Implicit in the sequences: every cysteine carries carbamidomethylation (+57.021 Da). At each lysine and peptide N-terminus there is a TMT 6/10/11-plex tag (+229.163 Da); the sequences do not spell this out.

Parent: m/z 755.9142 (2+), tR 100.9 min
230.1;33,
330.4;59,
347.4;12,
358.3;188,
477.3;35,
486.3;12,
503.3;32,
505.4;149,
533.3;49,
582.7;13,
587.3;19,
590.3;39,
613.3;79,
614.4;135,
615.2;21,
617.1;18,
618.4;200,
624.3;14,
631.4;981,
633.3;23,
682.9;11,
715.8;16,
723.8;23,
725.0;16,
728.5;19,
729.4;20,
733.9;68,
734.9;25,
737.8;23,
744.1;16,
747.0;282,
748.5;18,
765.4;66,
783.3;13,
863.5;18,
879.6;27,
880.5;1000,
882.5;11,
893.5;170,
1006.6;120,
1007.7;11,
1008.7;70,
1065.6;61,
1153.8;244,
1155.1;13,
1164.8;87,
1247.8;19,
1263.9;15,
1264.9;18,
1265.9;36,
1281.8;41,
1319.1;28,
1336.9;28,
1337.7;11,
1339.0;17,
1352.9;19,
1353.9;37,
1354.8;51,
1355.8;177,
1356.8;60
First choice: QFIFDQGVTAR (secure)
Modified residues: only the fixed ones | Elemental formula: C66[13C]4H108N17[15N]O19 | Observed mass: 1509.814 Da
Peak annotations: 503.3 (y5); 631.4 (y6); 893.5 (y8); 1006.6 (y9); 1153.8 (y10); 358.3 (b1); 505.4 (b2); 618.4 (b3); 765.4 (b4); 880.5 (b5); 1008.7 (b6); 1065.6 (b7); 1164.8 (b8); 1265.9 (b9); 1336.9 (b10); 613.3 (y6-H2O); 614.4 (y6-NH3); 729.4 (y7-NH3); 477.3 (a2); 747.0 (precursor-H2O^2+); 615.2 (y6-NH3 iso1); 1007.7 (y9 iso1); 1337.7 (b10 iso1)

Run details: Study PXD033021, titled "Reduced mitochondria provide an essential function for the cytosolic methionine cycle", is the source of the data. The biological source of the sample is Paratrimastix pyriformis. Sample details: material: cells; tmt channels: differential centrifugation subcellular fractions (LOPIT). Enzyme used for proteolysis: trypsin. Instrument: Orbitrap Fusion (fragmentation by CID). Expect fragment mass errors of up to 0.5 m/z.